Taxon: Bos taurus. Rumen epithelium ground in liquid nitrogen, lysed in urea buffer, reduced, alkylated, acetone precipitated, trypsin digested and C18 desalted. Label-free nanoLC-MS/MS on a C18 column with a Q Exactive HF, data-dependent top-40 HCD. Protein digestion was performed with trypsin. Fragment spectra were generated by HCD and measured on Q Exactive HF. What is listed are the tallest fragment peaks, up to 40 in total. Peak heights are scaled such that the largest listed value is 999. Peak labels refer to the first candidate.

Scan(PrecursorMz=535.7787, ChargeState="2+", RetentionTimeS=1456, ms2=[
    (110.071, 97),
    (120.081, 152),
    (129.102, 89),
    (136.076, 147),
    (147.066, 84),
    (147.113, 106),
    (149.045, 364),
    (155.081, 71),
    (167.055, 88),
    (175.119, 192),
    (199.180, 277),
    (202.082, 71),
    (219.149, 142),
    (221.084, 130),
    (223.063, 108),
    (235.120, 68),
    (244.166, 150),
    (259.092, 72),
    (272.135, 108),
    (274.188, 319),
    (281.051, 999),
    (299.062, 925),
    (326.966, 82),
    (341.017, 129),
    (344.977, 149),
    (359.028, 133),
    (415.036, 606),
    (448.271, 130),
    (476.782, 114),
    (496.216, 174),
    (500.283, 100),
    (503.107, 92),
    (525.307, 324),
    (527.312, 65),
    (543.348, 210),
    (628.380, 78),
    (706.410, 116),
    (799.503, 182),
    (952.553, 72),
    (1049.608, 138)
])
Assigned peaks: 147.113 is y(1); 543.348 is y(5); 706.410 is y(6); 202.082 is b(3); 129.102 is y(1)-H2O; 136.076 is immonium Y
Candidate sequences:
1. GGSYYPVTVK (prob. 0.90)
Modifications: none; Mass error: -1.5 ppm; Share of listed intensity explained: 10%; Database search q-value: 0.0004; Protein: Methylcrotonoyl-CoA carboxylase beta chain, mitochondrial (MCCC2, E1BPP6); Species: Bos taurus; Measured neutral mass: 1069.543 Da; Order not fixed by the main ion series: G1-S3, P6-V9
Probable second peptide in the scan: IIEEAPGPGIKPEVR [z=3] - 175.119 is y(1); 274.188 is y(2); 500.283 is y(4); 628.380 is y(5); 952.553 is y(9); 1049.608 is y(10)